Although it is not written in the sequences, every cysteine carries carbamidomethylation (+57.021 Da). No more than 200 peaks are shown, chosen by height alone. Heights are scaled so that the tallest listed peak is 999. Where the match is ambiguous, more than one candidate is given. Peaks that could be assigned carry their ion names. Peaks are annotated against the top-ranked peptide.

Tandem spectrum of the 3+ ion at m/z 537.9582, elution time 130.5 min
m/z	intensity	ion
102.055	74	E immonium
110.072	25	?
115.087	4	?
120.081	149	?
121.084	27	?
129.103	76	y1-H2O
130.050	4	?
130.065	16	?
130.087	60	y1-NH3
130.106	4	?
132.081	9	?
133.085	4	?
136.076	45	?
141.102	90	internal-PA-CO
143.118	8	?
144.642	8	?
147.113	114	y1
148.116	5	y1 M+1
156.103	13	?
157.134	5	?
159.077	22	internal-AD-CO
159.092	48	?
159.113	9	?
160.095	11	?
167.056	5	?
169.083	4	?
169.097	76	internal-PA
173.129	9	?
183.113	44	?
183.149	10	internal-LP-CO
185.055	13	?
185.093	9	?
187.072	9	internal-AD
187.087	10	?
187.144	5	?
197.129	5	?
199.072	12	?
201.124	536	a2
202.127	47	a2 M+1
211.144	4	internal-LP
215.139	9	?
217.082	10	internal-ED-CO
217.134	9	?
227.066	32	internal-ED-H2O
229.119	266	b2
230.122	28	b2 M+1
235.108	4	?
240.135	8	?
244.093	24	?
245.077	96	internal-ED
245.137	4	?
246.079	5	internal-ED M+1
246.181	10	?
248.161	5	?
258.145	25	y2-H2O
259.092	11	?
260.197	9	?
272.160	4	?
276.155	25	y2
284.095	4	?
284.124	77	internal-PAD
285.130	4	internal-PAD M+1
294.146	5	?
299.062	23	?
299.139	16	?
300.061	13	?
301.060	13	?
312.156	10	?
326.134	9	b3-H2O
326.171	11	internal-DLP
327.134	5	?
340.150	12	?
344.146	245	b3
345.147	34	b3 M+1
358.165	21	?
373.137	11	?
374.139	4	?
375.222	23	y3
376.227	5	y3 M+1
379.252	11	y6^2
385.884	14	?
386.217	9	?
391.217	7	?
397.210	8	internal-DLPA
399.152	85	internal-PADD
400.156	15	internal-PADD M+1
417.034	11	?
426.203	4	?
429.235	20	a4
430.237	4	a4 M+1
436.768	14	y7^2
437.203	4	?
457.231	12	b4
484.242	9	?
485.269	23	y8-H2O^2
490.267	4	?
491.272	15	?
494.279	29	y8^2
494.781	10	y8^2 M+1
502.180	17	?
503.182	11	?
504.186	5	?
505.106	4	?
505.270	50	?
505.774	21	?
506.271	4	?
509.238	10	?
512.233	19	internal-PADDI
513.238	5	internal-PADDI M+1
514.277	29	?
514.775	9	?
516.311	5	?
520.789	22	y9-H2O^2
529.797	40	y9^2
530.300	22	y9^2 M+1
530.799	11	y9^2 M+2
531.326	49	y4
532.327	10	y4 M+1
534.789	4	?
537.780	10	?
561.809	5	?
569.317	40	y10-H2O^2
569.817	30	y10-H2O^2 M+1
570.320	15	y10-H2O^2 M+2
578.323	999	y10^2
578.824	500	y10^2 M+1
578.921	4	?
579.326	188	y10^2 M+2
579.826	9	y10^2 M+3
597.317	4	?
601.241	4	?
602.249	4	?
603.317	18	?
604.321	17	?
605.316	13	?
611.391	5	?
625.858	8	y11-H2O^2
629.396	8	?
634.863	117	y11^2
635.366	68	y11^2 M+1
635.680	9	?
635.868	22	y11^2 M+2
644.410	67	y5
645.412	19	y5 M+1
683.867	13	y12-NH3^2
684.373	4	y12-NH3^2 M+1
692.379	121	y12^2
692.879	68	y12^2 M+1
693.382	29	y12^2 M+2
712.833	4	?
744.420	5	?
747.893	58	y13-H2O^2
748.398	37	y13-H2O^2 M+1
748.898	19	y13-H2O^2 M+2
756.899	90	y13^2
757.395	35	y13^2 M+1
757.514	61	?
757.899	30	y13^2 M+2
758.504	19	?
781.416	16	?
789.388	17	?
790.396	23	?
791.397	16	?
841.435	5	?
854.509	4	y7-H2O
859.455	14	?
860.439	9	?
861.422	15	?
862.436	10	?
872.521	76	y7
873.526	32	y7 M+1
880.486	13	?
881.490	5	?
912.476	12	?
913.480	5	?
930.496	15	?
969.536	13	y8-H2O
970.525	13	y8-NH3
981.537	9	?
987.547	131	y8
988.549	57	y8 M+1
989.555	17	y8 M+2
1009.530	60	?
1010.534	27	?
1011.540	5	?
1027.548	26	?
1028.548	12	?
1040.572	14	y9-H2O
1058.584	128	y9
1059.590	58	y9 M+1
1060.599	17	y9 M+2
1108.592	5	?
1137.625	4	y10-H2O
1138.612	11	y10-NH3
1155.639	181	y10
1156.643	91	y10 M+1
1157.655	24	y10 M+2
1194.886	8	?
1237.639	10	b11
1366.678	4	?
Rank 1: VEDLPADDILRVEK
Chance of being right: 0.99
Intensity explained: 80%
From protein: Dysferlin (DYSF, O75923)
Residues: 572-585
Organism: Homo sapiens
Neutral mass: 1610.853 Da
Residues whose order the peaks leave open: none

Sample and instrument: The sample was sourced from Homo sapiens. Sample conditions: method: Q Exactive, LC-MS/MS. Protein digestion was performed with trypsin. The data were collected using HCD fragmentation.